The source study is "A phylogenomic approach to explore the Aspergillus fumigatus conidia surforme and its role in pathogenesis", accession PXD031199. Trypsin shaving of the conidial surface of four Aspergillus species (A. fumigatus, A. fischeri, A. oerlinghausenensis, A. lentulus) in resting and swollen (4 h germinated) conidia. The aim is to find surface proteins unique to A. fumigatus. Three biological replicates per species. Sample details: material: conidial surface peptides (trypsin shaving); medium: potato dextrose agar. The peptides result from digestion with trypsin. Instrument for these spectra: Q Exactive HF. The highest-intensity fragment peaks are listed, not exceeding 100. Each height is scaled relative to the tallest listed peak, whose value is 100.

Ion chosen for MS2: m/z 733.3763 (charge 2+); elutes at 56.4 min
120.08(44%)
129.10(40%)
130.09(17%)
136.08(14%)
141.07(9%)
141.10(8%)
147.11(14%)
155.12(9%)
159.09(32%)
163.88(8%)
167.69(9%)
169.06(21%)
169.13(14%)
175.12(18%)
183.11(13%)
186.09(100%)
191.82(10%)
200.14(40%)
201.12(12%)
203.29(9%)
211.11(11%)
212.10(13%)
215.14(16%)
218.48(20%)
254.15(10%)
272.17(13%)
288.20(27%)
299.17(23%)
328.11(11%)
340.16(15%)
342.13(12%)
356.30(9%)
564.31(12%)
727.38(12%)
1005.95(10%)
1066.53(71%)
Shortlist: {"ANLTPNQYFEIR": "near certain"}
Elemental formula: C66H100N18O20; Theoretical neutral mass: 1464.7361 Da; Precursor mass error: +1.3 ppm; Bonds covered: 7 of 11; Specificity: one end was not made by the enzyme; Order not fixed by the main ion series: A1-N2, P5-Q7, F9-E10
Marked peaks: 175.12 y1, 288.20 y2, 564.31 y4, 727.38 y5, 1066.53 y8, 186.09 b2, 299.17 b3, 169.06 b2-NH3, 212.10 internal-PN, 215.14 internal-LT, 340.16 internal-PNQ, 120.08 F immonium, 136.08 Y immonium